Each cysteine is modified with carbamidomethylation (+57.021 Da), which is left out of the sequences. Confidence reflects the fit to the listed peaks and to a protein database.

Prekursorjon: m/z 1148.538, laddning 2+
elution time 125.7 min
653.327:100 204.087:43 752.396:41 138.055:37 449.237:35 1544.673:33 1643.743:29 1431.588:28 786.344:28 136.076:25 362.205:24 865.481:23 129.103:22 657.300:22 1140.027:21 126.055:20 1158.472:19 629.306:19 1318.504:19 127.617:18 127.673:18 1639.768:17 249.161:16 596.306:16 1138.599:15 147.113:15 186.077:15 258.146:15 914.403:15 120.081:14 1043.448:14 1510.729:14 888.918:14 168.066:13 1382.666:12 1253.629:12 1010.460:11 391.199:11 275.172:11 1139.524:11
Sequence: YINEHEQEDCLLVGFSSQK (99%)
Modified residues: only the fixed ones; Calculated mass: 2295.0478 Da; Bonds covered: 17 of 18; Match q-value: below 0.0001; Protein: G protein gamma domain-containing protein (A0A8R1WEP0); Residues: 39-57; Stretches of unproven order: Y1-I2
Assignments: 147.11 y1 +K, 275.17 y2 +Q, 362.21 y3 +S, 449.24 y4 +S, 596.31 y5 +F, 653.33 y6 +G, 752.40 y7 +V, 865.48 y8 +L, 1138.60 y10 +CL, 1253.63 y11 +D, 1382.67 y12 +E, 1510.73 y13 +Q, 1639.77 y14 +E, 888.92 y15²⁺ +H, 1010.46 y17²⁺ +NE, 391.20 b3 +YIN, 657.30 b5 +EH, 786.34 b6 +E, 914.40 b7 +Q, 1043.45 b8 +E, 1158.47 b9 +D, 1318.50 b10 +C, 1431.59 b11 +L, 1544.67 b12 +L, 1643.74 b13 +V, 129.10 y1-H2O, 258.15 y2-NH3, 249.16 a2, 629.31 a5, 1139.52 precursor-H2O²⁺, 1140.03 precursor-NH3²⁺, 120.08 immonium F, 136.08 immonium Y

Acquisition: The specimen is from Bombyx mori. Protein cleavage by trypsin. The fragmentation method was HCD, and the measurements were made on Q Exactive HF.